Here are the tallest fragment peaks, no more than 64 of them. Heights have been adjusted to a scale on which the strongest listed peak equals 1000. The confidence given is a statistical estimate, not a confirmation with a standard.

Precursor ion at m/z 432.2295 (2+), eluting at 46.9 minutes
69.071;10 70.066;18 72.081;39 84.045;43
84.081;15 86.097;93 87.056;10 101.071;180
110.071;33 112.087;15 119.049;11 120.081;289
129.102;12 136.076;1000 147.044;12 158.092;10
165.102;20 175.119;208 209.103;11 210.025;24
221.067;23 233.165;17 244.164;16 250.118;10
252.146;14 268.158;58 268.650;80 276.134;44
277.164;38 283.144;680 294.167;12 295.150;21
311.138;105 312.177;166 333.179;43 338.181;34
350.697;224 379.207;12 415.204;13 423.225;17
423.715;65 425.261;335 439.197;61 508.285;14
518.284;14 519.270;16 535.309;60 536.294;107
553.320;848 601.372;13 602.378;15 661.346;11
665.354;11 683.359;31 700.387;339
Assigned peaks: -
Proposed peptides: no peptide assigned
Observed mass: 862.444 Da

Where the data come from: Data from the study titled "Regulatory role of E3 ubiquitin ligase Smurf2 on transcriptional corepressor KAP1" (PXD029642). The sample was sourced from Homo sapiens. Sample conditions: strain: HEK293T; material: cells; genotype: FLAG-KAP1 overexpression. Protease used: trypsin. MS instrument: Q Exactive | fragmentation: HCD.